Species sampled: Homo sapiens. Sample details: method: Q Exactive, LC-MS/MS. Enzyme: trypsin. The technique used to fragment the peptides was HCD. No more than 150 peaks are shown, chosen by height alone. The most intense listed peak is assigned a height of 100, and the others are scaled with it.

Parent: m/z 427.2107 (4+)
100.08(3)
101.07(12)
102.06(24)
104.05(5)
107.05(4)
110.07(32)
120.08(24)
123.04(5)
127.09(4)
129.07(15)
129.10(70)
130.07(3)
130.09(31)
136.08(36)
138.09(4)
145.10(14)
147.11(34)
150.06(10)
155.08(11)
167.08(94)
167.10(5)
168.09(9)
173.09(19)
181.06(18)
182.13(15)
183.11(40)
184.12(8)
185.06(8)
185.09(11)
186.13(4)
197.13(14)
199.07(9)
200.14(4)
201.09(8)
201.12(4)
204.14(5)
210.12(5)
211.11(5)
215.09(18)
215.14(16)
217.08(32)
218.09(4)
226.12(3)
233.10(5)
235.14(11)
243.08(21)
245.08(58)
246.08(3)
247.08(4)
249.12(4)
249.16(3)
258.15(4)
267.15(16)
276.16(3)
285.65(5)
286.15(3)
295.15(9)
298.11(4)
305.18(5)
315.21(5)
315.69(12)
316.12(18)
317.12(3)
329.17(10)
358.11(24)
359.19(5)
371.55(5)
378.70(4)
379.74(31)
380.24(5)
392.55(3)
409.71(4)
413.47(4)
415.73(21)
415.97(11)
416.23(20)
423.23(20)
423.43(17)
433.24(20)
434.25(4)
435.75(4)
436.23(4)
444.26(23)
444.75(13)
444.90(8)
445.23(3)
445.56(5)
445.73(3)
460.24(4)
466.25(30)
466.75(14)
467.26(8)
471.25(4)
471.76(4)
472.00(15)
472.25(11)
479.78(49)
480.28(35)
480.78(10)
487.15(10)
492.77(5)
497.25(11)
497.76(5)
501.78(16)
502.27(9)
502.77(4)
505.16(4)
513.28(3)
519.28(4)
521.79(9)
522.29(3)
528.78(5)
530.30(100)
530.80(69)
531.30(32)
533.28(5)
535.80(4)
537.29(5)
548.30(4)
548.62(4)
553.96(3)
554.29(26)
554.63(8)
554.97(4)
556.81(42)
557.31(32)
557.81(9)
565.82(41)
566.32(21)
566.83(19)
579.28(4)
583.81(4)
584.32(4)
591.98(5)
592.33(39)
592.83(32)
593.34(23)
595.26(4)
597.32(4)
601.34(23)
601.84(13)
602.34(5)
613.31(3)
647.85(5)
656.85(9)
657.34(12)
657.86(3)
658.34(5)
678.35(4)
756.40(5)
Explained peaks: y1+ (147.11) | y5++ (315.21) | y6++ (379.74) | y7++ (444.26) | y8++ (479.78) | y9++ (530.30) | y10++ (565.82) | y11++ (601.34) | b4+ (505.16) | y1-H2O+ (129.10) | y1-NH3+ (130.09) | y3-NH3++ (200.14) | y7-NH3++ (435.75) | y9-NH3++ (521.79) | y10-H2O++ (556.81) | y11-H2O++ (592.33) | y12-H2O++ (656.85) | y12-NH3++ (657.34) | b2-H2O+ (243.08) | b3-H2O+ (358.11) | b4-H2O+ (487.15) | a1+ (102.06) | a2+ (233.10) | internal DEA-H2O (298.11) | internal DEA (316.12) | imm. M (104.05) | internal DEA isotope (317.12) | y6++ isotope (380.24) | y8++ isotope (480.28) | y8++ 2nd isotope (480.78) | y9-NH3++ isotope (522.29) | y9++ isotope (530.80) | y9++ 2nd isotope (531.30) | y10-H2O++ isotope (557.31) | y10-H2O++ 2nd isotope (557.81) | y10++ isotope (566.32) | y10++ 2nd isotope (566.83) | y11-H2O++ isotope (592.83) | y11-H2O++ 2nd isotope (593.34)
Possible sequences:
1. EMDEAATAEERGRLK (0.99)
Modified residues: none | Mass error: +2.1 ppm | Share of listed intensity explained: 45% | Bonds covered: 8 of 14 | Species: Homo sapiens | Order not fixed by the main ion series: E1-E4, R11-L14